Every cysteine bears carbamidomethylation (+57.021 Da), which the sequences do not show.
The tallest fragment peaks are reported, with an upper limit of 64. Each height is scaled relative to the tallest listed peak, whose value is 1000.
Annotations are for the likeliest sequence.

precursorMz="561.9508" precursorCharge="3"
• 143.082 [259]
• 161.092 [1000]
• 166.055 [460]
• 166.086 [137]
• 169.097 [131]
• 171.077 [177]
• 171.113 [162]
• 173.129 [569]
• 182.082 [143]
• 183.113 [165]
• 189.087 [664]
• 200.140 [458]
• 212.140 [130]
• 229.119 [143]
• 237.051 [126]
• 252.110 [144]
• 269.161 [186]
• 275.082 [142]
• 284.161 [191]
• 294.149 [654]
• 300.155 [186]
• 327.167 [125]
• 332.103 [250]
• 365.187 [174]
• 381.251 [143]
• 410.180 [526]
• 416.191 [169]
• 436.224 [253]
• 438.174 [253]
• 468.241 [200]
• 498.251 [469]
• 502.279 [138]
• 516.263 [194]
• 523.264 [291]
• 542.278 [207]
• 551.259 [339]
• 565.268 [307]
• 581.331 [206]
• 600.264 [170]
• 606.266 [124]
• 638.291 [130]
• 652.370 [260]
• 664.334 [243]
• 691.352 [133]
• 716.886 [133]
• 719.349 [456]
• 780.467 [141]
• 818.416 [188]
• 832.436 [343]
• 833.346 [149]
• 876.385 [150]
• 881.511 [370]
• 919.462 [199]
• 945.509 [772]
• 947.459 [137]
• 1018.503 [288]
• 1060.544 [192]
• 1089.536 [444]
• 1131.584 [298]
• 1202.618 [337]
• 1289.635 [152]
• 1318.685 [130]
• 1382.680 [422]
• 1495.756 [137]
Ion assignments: a2 161.092, y1 166.055, b2-H2O 171.077, b2 189.087, b3-H2O 284.161, y2 294.149, internal LGE 300.155, y3 365.187, internal PAIV 381.251, y4 436.224, internal GENH 438.174, y5 565.268, internal PAIVEA 581.331, y6 664.334, y9-CH4SO 881.511, y9 945.509, y13-CH4SO 1318.685, y13 1382.680, y14 1495.756
Plausible peptides:
1. TSLGENHPAIVEAAKM[+15.9949], 0.99
Mods: oxidation on M16
Monoisotopic mass: 1682.8298 Da
Matched intensity: 40%
Bond coverage: 9 of 15
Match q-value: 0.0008
From protein: Small ribosomal subunit protein uS2m (mrps-2, O17004)
Location: 193-208
Measured neutral mass: 1682.831 Da
Stretches of unproven order: T1-S2, G4-H7, P8-I10

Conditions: Organism(s): Caenorhabditis elegans. Conditions of this sample: strain: syp-4::ha(ie29); gfp::cosa-1(meIs8); genotype: HA-tagged SYP-4, GFP-tagged COSA-1; material: meiotic nuclei from germline; time: young adult (48 hours after L1); medium: peptone-enriched nematode growth medium with E. coli OP50; treatment: bait: anti-HA antibody (SYP-4::HA); extract: anti-HA immunoprecipitation, in-gel digestion. enzyme=chymotrypsin.